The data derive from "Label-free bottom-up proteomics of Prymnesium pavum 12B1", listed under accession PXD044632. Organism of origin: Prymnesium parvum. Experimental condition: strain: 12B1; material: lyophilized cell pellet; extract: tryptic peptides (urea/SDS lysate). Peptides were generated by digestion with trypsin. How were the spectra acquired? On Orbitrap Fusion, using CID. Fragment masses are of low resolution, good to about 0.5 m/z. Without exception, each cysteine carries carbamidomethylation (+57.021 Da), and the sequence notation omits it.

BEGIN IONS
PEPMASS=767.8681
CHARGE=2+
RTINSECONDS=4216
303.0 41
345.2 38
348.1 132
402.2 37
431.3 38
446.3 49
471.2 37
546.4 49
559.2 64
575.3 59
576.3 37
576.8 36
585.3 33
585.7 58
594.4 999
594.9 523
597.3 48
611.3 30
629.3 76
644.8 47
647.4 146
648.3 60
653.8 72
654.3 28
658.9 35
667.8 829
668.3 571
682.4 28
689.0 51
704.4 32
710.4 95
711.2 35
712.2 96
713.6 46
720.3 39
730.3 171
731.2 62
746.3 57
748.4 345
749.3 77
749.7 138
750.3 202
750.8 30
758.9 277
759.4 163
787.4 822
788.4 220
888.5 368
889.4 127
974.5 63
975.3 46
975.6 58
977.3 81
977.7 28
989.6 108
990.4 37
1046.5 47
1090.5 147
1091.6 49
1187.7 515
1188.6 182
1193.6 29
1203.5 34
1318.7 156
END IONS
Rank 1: AEFPTTTPDETLGR
Confidence: 99%
Modified residues: none
Bonds covered: 9 of 13
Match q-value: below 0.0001
Species: Prymnesium parvum
Neutral mass: 1533.722 Da
Fragment matches: y11^2 at 594.4; y12^2 at 667.8; y7 at 787.4; y11 at 1187.7; y8 at 888.5; b7 at 748.4; parent-H2O^2 at 758.9; y7 iso1 at 788.4; y11 iso1 at 1188.6; b7-H2O at 730.3; y10 at 1090.5; b6 at 647.4; b3 at 348.1; y8 iso1 at 889.4; y9 at 989.6; b7 iso1 at 749.3; b6-H2O at 629.3; b7-H2O iso1 at 731.2; b6 iso1 at 648.3; y5 at 575.3; y10 iso1 at 1091.6; b5 at 546.4; y4 at 446.3; y3 at 345.2; y9 iso1 at 990.4